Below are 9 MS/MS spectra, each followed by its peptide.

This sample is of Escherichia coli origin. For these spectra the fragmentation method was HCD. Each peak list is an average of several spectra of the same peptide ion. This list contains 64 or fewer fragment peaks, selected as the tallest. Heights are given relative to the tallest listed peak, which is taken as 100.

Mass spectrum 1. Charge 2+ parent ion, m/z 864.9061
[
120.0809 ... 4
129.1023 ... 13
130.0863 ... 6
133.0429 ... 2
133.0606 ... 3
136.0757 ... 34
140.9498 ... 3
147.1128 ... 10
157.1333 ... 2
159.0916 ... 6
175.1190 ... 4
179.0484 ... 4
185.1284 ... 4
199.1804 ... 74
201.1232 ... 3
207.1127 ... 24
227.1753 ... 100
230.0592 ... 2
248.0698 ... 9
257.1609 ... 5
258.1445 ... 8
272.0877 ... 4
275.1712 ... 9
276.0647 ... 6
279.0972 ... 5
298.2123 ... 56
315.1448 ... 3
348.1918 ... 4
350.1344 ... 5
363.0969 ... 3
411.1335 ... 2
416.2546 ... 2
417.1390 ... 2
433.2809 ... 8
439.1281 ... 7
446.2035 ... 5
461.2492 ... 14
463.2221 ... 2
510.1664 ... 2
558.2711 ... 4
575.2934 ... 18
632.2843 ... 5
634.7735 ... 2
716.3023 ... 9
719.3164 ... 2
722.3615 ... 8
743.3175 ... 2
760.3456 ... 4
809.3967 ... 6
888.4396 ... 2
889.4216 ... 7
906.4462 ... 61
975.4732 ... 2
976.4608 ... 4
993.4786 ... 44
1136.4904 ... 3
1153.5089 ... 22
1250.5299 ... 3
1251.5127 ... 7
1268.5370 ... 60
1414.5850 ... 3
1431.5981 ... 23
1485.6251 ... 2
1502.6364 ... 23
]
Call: LLAYN(deam)C(cam)SPSFNWQK
Estimated probability: 0.99
Mods: deamidation on N5 and carbamidomethylation on C6
Species: Escherichia coli
Fragment assignments:
immonium F 120.0809
y1-H2O+ 129.1023
y1-NH3+ 130.0863
immonium C(cam) 133.0429
immonium Y 136.0757
y1+ 147.1128
internal LA-CO 157.1333
immonium W 159.0916
internal LA 185.1284
a2+ 199.1804
b2+ 227.1753
internal C(cam)S-H2O 230.0592
internal C(cam)S 248.0698
y2-H2O+ 257.1609
y2-NH3+ 258.1445
y2+ 275.1712
internal N(deam)C(cam) 276.0647
internal YN(deam) 279.0972
b3+ 298.2123
internal WQ 315.1448
internal LAY 348.1918
internal AYN(deam) 350.1344
internal N(deam)C(cam)S 363.0969
internal YN(deam)C(cam) 439.1281
internal PSFN 446.2035
y3+ 461.2492
internal LAYN(deam) 463.2221
internal AYN(deam)C(cam) 510.1664
y4+ 575.2934
internal PSFNW 632.2843
y10++ 634.7735
y11++ 716.3023
y5+ 722.3615
internal PSFNWQ 760.3456
y6+ 809.3967
y7-H2O+ 888.4396
y7-NH3+ 889.4216
y7+ 906.4462
y8-H2O+ 975.4732
y8-NH3+ 976.4608
y8+ 993.4786
y9+ 1153.5089
y11-NH3+ 1414.5850
y11+ 1431.5981
y12+ 1502.6364

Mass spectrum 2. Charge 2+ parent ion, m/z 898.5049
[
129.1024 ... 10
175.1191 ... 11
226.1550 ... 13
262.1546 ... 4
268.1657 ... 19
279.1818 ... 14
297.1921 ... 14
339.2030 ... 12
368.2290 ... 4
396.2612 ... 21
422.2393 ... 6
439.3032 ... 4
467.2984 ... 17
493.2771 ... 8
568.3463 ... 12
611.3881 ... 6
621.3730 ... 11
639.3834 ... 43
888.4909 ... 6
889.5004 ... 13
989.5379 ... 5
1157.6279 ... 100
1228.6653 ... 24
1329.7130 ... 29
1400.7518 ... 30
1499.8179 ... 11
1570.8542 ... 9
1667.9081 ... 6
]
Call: KPAVATAPATGQVQSLTR
Estimated probability: 0.99
Mods: none
Species: Escherichia coli
Fragment assignments:
y1+ 175.1191
b2+ 226.1550
internal PAV 268.1657
b3-H2O+ 279.1818
b3+ 297.1921
internal PAVA 339.2030
b4+ 396.2612
a5+ 439.3032
b5+ 467.2984
b6+ 568.3463
a7+ 611.3881
b7-H2O+ 621.3730
b7+ 639.3834
y8+ 888.4909
parent-H2O++ 889.5004
y9+ 989.5379
y11+ 1157.6279
y12+ 1228.6653
y13+ 1329.7130
y14+ 1400.7518
y15+ 1499.8179
y16+ 1570.8542
y17+ 1667.9081

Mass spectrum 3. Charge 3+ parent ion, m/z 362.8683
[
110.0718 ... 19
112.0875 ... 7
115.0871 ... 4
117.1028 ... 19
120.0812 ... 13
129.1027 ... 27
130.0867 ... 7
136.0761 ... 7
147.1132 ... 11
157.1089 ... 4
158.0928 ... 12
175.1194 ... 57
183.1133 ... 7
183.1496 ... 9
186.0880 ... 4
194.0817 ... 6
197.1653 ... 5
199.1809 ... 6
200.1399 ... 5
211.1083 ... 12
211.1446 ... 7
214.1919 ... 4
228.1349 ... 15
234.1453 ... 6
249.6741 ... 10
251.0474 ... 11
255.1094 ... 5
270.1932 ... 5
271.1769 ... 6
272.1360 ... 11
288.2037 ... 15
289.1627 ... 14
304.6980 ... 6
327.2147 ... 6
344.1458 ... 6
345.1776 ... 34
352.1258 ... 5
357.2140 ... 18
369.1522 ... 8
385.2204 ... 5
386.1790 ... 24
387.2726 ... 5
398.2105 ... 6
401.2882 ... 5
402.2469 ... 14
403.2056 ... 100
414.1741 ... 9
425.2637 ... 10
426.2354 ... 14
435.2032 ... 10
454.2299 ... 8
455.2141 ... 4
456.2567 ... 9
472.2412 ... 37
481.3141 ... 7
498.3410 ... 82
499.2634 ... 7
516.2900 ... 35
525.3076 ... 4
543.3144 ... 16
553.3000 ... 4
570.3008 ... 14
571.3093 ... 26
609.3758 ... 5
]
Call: KLDDVLNNR
Estimated probability: 0.99
Mods: none
Species: Escherichia coli
Fragment assignments:
immonium R-NH3 112.0875
y1-H2O+ 157.1089
y1-NH3+ 158.0928
y1+ 175.1194
internal LN-CO 200.1399
a2+ 214.1919
internal LN 228.1349
y2-NH3+ 272.1360
y2+ 289.1627
internal LDD 344.1458
b3+ 357.2140
y3-NH3+ 386.1790
y3+ 403.2056
b4-H2O+ 454.2299
b4-NH3+ 455.2141
b4+ 472.2412
y4-NH3+ 499.2634
y4+ 516.2900
a5+ 543.3144
b5-H2O+ 553.3000
b5+ 571.3093

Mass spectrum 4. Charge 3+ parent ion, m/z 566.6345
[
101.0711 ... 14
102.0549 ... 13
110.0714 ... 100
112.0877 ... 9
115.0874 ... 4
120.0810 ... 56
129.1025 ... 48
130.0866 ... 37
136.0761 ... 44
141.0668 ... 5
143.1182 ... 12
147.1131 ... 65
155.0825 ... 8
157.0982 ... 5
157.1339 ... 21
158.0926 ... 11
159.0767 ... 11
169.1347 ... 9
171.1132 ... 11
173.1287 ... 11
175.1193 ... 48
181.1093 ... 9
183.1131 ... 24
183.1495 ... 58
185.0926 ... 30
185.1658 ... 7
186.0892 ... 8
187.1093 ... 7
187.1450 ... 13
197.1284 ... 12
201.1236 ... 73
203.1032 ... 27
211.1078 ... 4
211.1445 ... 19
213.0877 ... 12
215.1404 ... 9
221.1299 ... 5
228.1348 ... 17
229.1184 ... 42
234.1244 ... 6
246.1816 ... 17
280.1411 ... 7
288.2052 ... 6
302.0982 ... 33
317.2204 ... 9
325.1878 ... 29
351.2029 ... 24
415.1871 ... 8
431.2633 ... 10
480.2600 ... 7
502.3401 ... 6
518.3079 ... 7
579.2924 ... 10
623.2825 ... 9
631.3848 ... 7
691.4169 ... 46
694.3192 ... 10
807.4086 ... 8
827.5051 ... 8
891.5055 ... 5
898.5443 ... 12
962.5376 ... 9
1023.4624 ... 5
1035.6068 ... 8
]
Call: LDADIAHALM(ox)SINAVK
Estimated probability: 0.99
Mods: oxidation on M10
Species: Escherichia coli
Fragment assignments:
immonium H 110.0714
y1-H2O+ 129.1025
y1-NH3+ 130.0866
y1+ 147.1131
a2+ 201.1236
b2-H2O+ 211.1078
b2+ 229.1184
y2+ 246.1816
internal AHA 280.1411
internal DAD 302.0982
y3+ 317.2204
b4+ 415.1871
y4+ 431.2633
y6+ 631.3848
b8+ 807.4086
y8-CH4SO+ 827.5051
y8+ 891.5055
y9-CH4SO+ 898.5443
y9+ 962.5376
y10-CH4SO+ 1035.6068

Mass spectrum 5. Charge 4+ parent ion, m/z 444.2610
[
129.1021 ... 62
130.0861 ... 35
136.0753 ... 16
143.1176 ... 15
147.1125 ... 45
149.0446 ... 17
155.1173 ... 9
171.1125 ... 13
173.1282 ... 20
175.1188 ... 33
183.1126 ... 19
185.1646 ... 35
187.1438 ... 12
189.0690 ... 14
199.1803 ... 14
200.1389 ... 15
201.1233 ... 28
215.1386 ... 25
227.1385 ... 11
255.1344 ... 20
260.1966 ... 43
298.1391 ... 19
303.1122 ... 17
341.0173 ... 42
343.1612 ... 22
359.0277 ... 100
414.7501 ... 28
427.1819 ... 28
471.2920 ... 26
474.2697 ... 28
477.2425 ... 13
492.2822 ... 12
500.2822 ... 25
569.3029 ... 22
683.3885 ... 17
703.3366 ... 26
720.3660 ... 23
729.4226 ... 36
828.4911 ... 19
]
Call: KYSINNIIVSRPEIK
Estimated probability: 0.99
Mods: none
Species: Escherichia coli
Fragment assignments:
y1-H2O+ 129.1021
y1-NH3+ 130.0861
immonium Y 136.0753
y1+ 147.1125
y2+ 260.1966
y7++ 414.7501
y8++ 471.2920
b4-H2O+ 474.2697
b4+ 492.2822
b6-NH3+ 703.3366
b6+ 720.3660
y6+ 729.4226
y7+ 828.4911

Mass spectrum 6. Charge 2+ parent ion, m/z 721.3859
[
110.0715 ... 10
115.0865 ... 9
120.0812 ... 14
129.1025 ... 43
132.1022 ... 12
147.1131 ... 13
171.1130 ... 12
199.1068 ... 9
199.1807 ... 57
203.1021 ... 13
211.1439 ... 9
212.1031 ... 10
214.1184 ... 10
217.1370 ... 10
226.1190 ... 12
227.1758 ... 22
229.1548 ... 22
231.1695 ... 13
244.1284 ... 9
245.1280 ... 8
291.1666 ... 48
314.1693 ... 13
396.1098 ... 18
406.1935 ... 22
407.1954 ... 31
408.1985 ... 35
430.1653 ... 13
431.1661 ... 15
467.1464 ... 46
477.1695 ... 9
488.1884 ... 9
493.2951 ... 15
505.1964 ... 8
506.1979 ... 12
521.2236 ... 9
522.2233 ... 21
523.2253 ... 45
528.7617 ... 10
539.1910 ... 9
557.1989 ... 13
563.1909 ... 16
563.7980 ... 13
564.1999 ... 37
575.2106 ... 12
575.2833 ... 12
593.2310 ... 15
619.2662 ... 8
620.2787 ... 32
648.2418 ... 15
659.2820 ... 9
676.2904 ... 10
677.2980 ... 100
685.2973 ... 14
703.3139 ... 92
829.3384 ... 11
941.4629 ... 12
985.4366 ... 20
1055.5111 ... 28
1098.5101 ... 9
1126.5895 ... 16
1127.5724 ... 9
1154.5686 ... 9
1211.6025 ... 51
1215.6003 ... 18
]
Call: LLDEGRAGENVGVL
Estimated probability: 0.90
Mods: none
Fragment assignments:
y1+ 132.1022
a2+ 199.1807
b2+ 227.1758
y2+ 231.1695
b9+ 941.4629
b10+ 1055.5111
a11+ 1126.5895
b11+ 1154.5686
b12+ 1211.6025
y12+ 1215.6003

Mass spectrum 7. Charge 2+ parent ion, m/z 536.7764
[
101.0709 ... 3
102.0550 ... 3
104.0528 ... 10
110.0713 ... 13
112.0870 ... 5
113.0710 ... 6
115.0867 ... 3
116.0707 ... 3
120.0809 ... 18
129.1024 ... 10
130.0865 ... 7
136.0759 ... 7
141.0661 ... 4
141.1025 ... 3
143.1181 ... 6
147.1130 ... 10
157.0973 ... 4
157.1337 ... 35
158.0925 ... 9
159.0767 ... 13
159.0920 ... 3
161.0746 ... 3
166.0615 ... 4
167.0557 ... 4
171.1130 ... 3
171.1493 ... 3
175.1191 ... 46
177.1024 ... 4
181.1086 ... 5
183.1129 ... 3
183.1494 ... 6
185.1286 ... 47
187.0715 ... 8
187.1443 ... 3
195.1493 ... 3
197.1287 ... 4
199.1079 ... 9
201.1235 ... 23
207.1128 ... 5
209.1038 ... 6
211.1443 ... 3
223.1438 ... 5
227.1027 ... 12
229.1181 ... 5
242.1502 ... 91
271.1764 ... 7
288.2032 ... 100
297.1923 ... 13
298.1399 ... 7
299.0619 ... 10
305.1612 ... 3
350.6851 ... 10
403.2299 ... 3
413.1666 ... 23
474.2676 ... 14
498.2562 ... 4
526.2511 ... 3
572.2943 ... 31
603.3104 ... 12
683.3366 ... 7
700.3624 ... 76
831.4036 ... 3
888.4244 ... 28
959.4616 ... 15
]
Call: LAGMPEADIR
Estimated probability: 0.99
Mods: none
Species: Escherichia coli
Fragment assignments:
immonium E 102.0550
immonium M 104.0528
immonium R-NH3 112.0870
a2+ 157.1337
y1-NH3+ 158.0925
internal AD-CO 159.0767
y1+ 175.1191
b2+ 185.1286
internal AD 187.0715
internal PE-CO 199.1079
internal DI-CO 201.1235
internal PE 227.1027
internal DI 229.1181
b3+ 242.1502
y2-NH3+ 271.1764
y2+ 288.2032
internal PEA 298.1399
y6++ 350.6851
y3+ 403.2299
internal PEAD 413.1666
y4+ 474.2676
internal PEADI 526.2511
y5+ 603.3104
y6-NH3+ 683.3366
y6+ 700.3624
y7+ 831.4036
y8+ 888.4244
y9+ 959.4616

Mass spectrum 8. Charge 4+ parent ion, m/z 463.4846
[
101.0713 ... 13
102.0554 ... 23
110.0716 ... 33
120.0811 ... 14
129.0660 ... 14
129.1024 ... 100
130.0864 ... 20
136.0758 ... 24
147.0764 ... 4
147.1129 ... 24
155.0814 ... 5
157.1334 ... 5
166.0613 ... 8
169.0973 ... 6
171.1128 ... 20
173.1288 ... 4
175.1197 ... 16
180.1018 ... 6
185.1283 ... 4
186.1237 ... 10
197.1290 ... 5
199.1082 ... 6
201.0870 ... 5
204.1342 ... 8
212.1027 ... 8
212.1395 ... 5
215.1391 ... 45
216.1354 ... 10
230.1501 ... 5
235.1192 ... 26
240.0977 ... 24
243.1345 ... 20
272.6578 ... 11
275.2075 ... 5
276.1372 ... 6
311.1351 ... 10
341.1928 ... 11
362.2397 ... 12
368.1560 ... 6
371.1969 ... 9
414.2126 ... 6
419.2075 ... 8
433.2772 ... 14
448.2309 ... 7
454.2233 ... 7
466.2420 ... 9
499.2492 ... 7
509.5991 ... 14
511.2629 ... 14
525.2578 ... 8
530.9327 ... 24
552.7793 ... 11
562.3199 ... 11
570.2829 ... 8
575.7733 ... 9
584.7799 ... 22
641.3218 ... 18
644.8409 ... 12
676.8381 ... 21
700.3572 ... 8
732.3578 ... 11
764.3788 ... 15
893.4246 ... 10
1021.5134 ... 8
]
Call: LEQQALM(ox)KESDEASKK
Estimated probability: 0.99
Mods: oxidation on M7
Species: Escherichia coli
Fragment assignments:
immonium Q 101.0713
immonium E 102.0554
y1-H2O+ 129.1024
y1-NH3+ 130.0864
y1+ 147.1129
a2+ 215.1391
b2+ 243.1345
y5-H2O++ 272.6578
y2+ 275.2075
y3+ 362.2397
b3+ 371.1969
y4+ 433.2772
b4+ 499.2492
y9++ 511.2629
y10-CH4SO++ 552.7793
y5+ 562.3199
b5+ 570.2829
y10-H2O++ 575.7733
y10++ 584.7799
y11++ 641.3218
y12-CH4SO++ 644.8409
y12++ 676.8381
y13-NH3++ 732.3578
y7+ 764.3788
y8+ 893.4246
y9+ 1021.5134

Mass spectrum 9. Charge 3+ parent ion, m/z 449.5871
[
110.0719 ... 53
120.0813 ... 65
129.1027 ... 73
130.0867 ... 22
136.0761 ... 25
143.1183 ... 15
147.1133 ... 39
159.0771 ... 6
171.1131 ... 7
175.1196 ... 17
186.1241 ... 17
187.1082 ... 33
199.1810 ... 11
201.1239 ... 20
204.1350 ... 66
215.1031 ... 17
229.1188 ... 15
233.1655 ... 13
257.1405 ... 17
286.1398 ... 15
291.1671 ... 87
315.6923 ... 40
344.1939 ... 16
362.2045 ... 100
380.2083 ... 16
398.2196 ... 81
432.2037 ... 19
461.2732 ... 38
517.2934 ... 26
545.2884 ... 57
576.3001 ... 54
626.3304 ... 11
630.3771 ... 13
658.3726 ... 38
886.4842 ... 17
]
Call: LFHFILDVASGK
Estimated probability: 0.99
Mods: none
Species: Escherichia coli
Fragment assignments:
immonium H 110.0719
immonium F 120.0813
y1-H2O+ 129.1027
y1-NH3+ 130.0867
internal VA-CO 143.1183
y1+ 147.1133
internal AS 159.0771
internal VA 171.1131
y2-H2O+ 186.1241
y2-NH3+ 187.1082
internal LD-CO 201.1239
y2+ 204.1350
internal DV 215.1031
internal LD 229.1188
a2+ 233.1655
internal DVA 286.1398
y3+ 291.1671
y4-H2O+ 344.1939
y4+ 362.2045
b3-H2O+ 380.2083
b3+ 398.2196
internal FHF 432.2037
y5+ 461.2732
a4+ 517.2934
b4+ 545.2884
y6+ 576.3001
a5+ 630.3771
b5+ 658.3726
b7+ 886.4842